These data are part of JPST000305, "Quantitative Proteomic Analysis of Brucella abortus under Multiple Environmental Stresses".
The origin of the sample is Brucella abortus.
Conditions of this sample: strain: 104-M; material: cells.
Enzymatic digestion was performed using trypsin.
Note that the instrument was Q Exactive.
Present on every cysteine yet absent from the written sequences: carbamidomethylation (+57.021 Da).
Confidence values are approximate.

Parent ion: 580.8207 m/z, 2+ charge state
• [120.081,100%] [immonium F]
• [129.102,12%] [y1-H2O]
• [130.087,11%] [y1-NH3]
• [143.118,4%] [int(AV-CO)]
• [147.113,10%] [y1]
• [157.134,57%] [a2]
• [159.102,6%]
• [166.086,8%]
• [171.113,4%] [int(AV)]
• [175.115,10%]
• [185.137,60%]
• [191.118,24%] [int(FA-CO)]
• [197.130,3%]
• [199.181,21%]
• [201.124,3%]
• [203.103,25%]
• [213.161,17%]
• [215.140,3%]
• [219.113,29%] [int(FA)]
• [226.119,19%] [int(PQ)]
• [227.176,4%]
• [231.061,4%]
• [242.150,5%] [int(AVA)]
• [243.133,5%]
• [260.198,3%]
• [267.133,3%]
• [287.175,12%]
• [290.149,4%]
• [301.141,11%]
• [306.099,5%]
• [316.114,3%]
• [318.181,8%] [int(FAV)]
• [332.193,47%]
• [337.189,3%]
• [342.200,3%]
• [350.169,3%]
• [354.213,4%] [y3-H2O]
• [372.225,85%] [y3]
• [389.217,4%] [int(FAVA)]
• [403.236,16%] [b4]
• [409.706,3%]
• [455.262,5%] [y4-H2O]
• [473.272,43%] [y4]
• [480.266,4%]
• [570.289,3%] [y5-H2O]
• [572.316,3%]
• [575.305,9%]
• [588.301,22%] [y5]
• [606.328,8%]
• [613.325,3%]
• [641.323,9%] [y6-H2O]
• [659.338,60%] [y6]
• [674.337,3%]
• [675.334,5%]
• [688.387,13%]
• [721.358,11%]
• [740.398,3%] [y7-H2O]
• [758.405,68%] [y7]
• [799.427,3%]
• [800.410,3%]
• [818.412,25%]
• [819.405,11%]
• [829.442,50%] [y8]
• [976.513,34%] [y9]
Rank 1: ALFAVADTPQK [very high, 99%]
Mass error: +2.7 ppm; Bond coverage: 8 of 10; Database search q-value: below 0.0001; Organism: Brucella abortus; Precursor neutral mass: 1159.627 Da